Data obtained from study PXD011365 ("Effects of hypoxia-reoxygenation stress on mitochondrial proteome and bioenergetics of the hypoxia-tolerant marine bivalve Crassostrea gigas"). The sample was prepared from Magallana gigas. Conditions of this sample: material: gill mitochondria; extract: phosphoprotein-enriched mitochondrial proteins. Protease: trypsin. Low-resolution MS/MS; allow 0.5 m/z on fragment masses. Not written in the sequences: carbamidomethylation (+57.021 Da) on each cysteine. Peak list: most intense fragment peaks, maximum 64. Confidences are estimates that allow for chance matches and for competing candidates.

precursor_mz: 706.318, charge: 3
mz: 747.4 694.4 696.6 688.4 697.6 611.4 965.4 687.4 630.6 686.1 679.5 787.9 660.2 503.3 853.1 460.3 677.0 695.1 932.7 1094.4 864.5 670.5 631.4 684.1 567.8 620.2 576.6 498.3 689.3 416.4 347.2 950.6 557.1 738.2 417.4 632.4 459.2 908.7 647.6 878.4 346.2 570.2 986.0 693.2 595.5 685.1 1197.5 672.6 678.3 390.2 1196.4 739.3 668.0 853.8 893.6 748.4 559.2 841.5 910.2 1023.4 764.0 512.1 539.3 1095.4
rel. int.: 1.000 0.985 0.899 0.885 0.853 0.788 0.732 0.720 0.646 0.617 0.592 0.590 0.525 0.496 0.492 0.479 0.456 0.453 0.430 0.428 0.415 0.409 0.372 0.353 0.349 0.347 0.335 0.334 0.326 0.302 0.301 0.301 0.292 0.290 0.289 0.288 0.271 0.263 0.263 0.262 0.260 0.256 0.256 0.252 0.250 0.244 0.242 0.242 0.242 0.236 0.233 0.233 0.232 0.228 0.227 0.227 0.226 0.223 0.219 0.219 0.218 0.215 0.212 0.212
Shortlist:
- DSVQQHNTLESMDELNEK [0.99]
Molecular formula: C85H137N25O36S
Calculated mass: 2115.9379 Da
Backbone bonds with an ion: 10 of 17
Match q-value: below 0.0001
Measured neutral mass: 2115.932 Da
Stretches of unproven order: S2-V3, Q4-H6, N7-L9, D13-E14, N16-E17
Fragment matches:
  390.2 y3
  503.3 y4
  512.1 b9(2+)
  576.6 b10(2+)
  620.2 b11(2+)
  668.0 y17(3+)
  678.3 b6-17
  686.1 b12(2+)
  695.1 b6
  747.4 y6
  748.4 y6 13C
  864.5 b15(2+)
  878.4 y7
  908.7 y15(2+)
  965.4 y8
  986.0 b17(2+)
  1023.4 b9
  1094.4 y9
  1095.4 y9 13C